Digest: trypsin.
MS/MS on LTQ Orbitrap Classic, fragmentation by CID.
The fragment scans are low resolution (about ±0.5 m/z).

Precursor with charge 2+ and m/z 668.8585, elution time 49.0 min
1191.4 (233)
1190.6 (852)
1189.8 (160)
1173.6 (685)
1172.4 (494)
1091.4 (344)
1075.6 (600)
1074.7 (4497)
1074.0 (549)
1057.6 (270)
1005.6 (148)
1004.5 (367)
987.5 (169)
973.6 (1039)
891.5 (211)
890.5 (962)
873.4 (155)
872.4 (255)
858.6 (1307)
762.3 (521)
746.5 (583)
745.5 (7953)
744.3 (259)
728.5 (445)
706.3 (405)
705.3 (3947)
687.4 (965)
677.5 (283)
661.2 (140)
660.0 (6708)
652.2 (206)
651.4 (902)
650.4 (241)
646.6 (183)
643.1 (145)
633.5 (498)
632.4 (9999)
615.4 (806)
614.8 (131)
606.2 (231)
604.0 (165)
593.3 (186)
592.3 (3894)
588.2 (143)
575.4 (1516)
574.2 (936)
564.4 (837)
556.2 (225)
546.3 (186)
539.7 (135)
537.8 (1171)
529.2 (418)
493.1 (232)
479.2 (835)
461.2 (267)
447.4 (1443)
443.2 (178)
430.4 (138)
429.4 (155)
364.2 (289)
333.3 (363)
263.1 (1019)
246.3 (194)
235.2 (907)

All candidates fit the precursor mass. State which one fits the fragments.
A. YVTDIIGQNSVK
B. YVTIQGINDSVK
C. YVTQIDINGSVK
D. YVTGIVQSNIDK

A. b and y ion matches: 22 for A, 12 for B, 11 for C and 9 for D.

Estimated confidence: 99%
Marked peaks: 333.3 -> y3 +SVK, 447.4 -> y4 +N, 575.4 -> y5 +Q, 632.4 -> y6 +G, 745.5 -> y7 +I, 858.6 -> y8 +I, 973.6 -> y9 +D, 1074.7 -> y10 +T, 537.8 -> y10(2+), 263.1 -> b2 +YV, 364.2 -> b3 +T, 479.2 -> b4 +D, 592.3 -> b5 +I, 705.3 -> b6 +I, 762.3 -> b7 +G, 890.5 -> b8 +Q, 1004.5 -> b9 +N, 1091.4 -> b10 +S, 1190.6 -> b11 +V, 615.4 -> y6-NH3, 728.5 -> y7-NH3, 1057.6 -> y10-NH3, 461.2 -> b4-H2O, 574.2 -> b5-H2O, 687.4 -> b6-H2O, 744.3 -> b7-H2O, 872.4 -> b8-H2O, 235.2 -> a2, 564.4 -> a5, 677.5 -> a6, 660.0 -> prec-H2O(2+), 593.3 -> b5 isotope, 633.5 -> y6 isotope, 706.3 -> b6 isotope, 746.5 -> y7 isotope, 891.5 -> b8 isotope, 1005.6 -> b9 isotope, 1075.6 -> y10 isotope, 1191.4 -> b11 isotope